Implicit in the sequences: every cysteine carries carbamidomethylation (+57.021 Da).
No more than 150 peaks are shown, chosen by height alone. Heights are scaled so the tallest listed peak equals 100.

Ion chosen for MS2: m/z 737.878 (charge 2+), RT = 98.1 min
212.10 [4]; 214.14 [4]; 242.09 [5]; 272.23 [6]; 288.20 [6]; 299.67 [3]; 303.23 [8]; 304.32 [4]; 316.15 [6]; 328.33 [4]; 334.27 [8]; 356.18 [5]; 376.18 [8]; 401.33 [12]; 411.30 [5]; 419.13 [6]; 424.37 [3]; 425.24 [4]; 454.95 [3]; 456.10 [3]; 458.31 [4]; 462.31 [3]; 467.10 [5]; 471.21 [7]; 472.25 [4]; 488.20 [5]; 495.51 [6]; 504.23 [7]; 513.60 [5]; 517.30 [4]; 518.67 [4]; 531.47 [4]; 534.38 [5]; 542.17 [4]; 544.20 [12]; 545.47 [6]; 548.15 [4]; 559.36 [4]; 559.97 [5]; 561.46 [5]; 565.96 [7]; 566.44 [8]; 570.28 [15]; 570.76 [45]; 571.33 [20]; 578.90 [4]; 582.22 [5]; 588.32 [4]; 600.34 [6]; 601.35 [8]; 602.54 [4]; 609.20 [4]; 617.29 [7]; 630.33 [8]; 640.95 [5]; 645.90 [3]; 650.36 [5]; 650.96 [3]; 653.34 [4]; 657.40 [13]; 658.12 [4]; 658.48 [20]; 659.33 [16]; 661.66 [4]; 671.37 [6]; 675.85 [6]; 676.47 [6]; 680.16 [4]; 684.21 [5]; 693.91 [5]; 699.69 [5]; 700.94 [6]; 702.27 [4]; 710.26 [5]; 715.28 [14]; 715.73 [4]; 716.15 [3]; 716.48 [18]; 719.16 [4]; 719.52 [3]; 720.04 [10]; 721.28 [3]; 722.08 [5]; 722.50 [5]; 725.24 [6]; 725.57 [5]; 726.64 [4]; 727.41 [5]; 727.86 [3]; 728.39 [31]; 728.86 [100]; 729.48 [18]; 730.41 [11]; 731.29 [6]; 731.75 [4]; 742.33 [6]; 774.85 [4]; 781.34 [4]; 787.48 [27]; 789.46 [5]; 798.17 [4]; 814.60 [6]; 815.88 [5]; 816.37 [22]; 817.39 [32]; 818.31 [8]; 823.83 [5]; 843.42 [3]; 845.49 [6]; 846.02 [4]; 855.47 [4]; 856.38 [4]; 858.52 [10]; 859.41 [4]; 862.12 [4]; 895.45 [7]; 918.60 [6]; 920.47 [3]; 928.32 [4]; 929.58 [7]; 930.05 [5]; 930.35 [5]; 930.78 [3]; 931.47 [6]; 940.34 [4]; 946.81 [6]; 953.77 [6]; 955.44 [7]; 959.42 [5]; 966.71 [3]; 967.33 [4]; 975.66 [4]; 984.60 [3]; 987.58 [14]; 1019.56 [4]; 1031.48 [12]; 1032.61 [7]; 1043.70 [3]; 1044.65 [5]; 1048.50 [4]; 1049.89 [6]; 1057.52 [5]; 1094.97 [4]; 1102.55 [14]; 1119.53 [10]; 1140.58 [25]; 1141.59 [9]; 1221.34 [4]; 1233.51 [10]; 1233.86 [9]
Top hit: QLMDEAADSILLR, confident
PTMs: none | Formula: C62H107N17O22S | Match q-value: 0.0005 | Source protein: ABC transporter domain-containing protein (AB1Y20_022563, A0AB34JHY1) | Position in protein: 289-301 | Protein's organism: Prymnesium parvum | Precursor neutral mass: 1473.741 Da
Annotated peaks: 728.86 (parent-H2O^2+) | 787.48 (y_7) | 716.48 (y_6) | 1102.55 (y_10) | 987.58 (y_9) | 401.33 (y_3) | 858.52 (y_8) | 1233.51 (y_11) | 601.35 (y_5) | 617.29 (b_5) | 471.21 (b_4-NH3) | 600.34 (b_5-NH3) | 742.33 (b_7-NH3) | 288.20 (y_2) | 242.09 (b_2) | 356.18 (b_3-NH3) | 488.20 (b_4) | 214.14 (a_2) | 859.41 (y_8 M+1) | 856.38 (b_8-H2O)

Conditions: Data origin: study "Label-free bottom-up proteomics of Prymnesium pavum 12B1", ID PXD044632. The sample material stems from Prymnesium parvum. Recorded for this sample: strain: 12B1; material: lyophilized cell pellet; extract: tryptic peptides (urea/SDS lysate). Enzymatic digestion was performed using trypsin. Fragmentation was carried out by CID, with Orbitrap Fusion as the instrument. Low-resolution MS/MS; allow 0.5 m/z on fragment masses.